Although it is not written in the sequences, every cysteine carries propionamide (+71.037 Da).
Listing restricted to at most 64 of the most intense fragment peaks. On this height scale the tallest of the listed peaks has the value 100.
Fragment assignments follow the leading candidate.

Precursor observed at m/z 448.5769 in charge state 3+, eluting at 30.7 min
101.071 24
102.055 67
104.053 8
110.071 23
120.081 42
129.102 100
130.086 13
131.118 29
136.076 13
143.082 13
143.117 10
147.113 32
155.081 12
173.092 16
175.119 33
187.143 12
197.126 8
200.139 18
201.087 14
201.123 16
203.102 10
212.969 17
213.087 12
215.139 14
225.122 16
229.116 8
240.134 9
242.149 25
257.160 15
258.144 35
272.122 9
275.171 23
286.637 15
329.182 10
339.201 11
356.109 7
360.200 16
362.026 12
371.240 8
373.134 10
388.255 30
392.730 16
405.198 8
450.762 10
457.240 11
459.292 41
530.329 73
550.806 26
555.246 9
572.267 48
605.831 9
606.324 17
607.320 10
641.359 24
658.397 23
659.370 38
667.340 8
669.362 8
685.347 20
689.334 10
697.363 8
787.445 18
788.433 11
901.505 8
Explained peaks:
* 147.113 = y1 +K
* 275.171 = y2 +Q
* 388.255 = y3 +L
* 459.292 = y4 +A
* 530.329 = y5 +A
* 659.370 = y6 +E
* 200.139 = b2 +AK
* 457.240 = b4 +QE
* 572.267 = b5 +D
* 286.637 = b5^2
* 685.347 = b6 +L
* 129.102 = y1-H2O
* 130.086 = y1-NH3
* 257.160 = y2-H2O
* 258.144 = y2-NH3
* 641.359 = y6-H2O
* 667.340 = b6-H2O
* 272.122 = int(EAA)
* 373.134 = int(QED)
* 101.071 = immonium Q
* 102.055 = immonium E
Assignment: AKQEDLEAALQK 99%
PTMs: none | Elemental formula: C57H98N16O21 | Monoisotopic mass: 1342.7092 Da | Mass error: -0.3 ppm | Backbone bonds with an ion: 9 of 11 | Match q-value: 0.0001 | Protein match: Keratin, type II cytoskeletal 7 (KRT7, Q29S21) | Residues: 353-364 | Measured neutral mass: 1342.709 Da

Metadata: The analysed material came from Bos taurus. Recorded for this sample: strain: German Holstein; material: kidney cortex and medulla; medium: total mixed ration, 15% crude protein. Peptides were generated by digestion with trypsin. Instrument = Q Exactive HF.